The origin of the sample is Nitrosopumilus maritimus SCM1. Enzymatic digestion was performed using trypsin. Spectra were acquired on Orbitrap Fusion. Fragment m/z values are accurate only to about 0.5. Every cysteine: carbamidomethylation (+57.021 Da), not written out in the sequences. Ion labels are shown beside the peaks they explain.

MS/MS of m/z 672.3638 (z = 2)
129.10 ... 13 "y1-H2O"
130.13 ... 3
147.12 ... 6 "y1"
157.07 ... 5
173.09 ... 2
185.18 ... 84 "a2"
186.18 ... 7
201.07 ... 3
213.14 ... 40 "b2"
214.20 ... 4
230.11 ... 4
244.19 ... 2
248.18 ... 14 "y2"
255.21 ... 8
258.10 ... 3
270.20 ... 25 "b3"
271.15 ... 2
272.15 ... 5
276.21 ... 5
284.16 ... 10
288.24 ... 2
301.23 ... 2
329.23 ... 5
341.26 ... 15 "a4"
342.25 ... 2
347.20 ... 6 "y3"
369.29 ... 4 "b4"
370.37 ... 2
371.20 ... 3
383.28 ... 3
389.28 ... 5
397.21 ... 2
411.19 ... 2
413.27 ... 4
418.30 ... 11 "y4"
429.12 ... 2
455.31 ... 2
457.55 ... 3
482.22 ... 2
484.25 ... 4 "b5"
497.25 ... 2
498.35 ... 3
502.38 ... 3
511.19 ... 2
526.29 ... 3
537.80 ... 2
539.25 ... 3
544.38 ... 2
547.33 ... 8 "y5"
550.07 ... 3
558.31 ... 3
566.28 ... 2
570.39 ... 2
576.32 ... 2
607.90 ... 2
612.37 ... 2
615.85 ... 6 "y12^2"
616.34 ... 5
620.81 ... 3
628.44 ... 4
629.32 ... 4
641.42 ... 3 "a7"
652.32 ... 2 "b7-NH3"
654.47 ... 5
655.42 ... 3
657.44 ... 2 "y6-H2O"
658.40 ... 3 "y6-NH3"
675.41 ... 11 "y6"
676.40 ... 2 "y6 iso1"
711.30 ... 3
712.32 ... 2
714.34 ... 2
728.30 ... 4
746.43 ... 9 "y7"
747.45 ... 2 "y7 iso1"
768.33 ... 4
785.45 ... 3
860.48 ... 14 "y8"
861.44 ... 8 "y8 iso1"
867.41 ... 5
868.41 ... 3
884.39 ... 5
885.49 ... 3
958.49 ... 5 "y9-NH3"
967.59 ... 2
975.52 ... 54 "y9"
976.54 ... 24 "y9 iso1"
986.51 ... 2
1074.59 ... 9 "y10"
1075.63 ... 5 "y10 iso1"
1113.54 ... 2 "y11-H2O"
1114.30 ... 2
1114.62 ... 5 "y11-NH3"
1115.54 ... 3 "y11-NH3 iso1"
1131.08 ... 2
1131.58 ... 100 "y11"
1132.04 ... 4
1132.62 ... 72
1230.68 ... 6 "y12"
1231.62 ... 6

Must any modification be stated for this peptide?
No, none.

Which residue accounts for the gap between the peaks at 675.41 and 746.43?
The distance between the peaks is 71.02, which fits the residue mass of alanine (A), 71.04.

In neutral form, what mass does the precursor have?
1342.713 Da, calculated as (m/z − 1.00728) × 2.

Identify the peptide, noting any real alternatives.
1. IVGVDNAQEAVTK, firm, 99%

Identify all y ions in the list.
y1, y2, y3, y4, y5, y6, y7, y8, y9, y10, y11 and y12.

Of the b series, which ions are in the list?
b2, b3, b4 and b5.

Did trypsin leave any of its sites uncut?
No.